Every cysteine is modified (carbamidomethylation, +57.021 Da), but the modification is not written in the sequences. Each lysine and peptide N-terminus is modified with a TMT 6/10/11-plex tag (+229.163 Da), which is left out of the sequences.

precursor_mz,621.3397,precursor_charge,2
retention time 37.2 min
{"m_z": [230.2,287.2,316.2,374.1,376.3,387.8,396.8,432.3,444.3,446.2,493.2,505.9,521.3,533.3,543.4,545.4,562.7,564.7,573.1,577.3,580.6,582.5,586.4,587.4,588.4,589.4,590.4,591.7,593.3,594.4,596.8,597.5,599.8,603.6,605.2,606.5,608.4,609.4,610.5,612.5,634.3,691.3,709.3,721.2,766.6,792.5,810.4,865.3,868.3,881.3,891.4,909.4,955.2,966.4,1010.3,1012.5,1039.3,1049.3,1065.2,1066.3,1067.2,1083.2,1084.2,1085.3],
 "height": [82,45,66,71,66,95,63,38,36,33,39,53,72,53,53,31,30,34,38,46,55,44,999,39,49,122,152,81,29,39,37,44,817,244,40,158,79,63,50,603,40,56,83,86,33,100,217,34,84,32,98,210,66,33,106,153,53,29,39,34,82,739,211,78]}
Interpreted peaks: 287.2 is b1 | 374.1 is b2 | 432.3 is y4 | 493.2 is a3 | 521.3 is b3 | 533.3 is y5 | 590.4 is b4-H2O | 608.4 is b4 | 612.5 is p-H2O^2 | 634.3 is y6 | 691.3 is b5-H2O | 709.3 is b5 | 721.2 is y7 | 792.5 is b6-H2O | 810.4 is b6 | 868.3 is y8 | 891.4 is b7-H2O | 909.4 is b7 | 1010.3 is b8 | 1049.3 is b9-H2O
Likeliest peptide: GSFSTTVTGR (prob. 99%)
Error: +2.7 ppm | Intensity explained: 30% | Source protein: Apolipoprotein(a) (LPA, P08519) | Organism: Homo sapiens | Precursor neutral mass: 1240.665 Da

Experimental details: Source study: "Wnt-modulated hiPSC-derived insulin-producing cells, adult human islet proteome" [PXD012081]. The sample analysed here came from Homo sapiens. Experimental condition: run type: fraction series; material: hiPSC-derived pancreatic endocrine cells and adult pancreatic islets (mixed in TMT pool); extract: basic pH reversed-phase peptide fraction. The peptides come from proteins digested with trypsin. Precursors were fragmented using CID; instrument: Orbitrap Fusion. The fragment scans are low resolution (about ±0.5 m/z).